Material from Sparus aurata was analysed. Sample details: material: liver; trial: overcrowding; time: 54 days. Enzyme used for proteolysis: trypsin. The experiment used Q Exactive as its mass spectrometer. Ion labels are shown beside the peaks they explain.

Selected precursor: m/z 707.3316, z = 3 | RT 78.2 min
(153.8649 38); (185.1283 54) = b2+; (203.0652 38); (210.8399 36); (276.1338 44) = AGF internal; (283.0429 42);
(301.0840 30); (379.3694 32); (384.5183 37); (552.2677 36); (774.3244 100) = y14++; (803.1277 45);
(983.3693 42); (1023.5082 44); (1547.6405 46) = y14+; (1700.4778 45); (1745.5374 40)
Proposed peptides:
  IAAGFIPDGDDEDRLASDDK (low, 60%)
Measured neutral mass: 2118.973 Da